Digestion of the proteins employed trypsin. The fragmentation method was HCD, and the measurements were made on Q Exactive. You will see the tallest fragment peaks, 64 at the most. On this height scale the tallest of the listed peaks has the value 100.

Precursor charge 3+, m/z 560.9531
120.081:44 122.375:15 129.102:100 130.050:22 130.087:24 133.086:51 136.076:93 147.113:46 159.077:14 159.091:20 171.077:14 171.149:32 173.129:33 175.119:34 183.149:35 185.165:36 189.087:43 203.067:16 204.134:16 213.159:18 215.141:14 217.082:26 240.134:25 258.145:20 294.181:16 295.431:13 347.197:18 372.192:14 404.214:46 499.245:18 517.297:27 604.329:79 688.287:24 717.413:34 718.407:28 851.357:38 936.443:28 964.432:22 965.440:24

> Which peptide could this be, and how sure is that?
DSAEREYLLSLGAEK
Certainty: 99%

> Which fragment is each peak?
147.11 (y1), 347.20 (y3), 404.21 (y4), 517.30 (y5), 604.33 (y6), 717.41 (y7), 203.07 (b2), 688.29 (b6), 851.36 (b7), 964.43 (b8), 129.10 (y1-H2O), 130.09 (y1-NH3), 258.15 (y2-H2O), 936.44 (a8), 159.08 (internal SA), 136.08 (imm. Y), 965.44 (b8 M+1)

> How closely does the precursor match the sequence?
Taking 560.9528 as the calculated m/z, the error equals +0.5 ppm.

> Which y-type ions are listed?
y1, y3, y4, y5, y6 and y7.